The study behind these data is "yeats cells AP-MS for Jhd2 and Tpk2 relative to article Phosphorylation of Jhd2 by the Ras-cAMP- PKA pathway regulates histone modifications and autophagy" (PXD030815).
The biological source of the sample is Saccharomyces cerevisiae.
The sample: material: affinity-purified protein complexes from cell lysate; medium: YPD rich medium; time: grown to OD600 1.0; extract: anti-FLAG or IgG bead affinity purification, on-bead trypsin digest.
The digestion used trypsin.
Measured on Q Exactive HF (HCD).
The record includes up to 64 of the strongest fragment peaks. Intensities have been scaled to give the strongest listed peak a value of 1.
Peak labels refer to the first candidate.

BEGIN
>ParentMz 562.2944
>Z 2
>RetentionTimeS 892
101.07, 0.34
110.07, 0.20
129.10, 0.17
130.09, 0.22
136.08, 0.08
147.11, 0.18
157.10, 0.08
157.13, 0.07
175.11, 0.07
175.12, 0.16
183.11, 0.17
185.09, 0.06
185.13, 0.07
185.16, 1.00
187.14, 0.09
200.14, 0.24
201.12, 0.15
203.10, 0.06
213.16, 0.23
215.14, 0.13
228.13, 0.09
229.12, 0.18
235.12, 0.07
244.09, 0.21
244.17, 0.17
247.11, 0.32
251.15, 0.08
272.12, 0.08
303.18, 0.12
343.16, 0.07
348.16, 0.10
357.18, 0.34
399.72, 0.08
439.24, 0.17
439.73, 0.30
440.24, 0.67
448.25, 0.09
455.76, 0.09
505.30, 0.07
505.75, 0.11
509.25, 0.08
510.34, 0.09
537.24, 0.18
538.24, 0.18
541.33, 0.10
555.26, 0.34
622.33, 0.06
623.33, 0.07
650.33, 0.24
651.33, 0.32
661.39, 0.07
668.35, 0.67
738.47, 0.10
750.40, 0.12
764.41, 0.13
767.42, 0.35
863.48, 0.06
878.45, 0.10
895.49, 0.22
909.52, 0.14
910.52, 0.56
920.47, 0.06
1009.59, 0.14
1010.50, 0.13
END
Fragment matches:
175.12	y1
303.18	y2
440.24	y3
555.26	y4
668.35	y5
767.42	y6
1010.50	y8
229.12	b2
357.18	b3
750.40	y6-NH3
878.45	y7-NH3
439.24	y7-H2O++
439.73	y7-NH3++
201.12	a2
185.16	internal VL-CO
200.14	internal QV-CO
213.16	internal VL
228.13	internal QV
244.09	internal DQ
343.16	internal DQV
101.07	imm(Q)
110.07	imm(H)
Ranked matches:
- LDQVLDHQR: secure
Mods: none
Molecular formula: C47H78N16O16
Theoretical neutral mass: 1122.5782 Da
Precursor mass error: -3.5 ppm
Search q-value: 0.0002
Protein match: Large ribosomal subunit protein uL22B (RPL17B, P46990)
Measured neutral mass: 1122.574 Da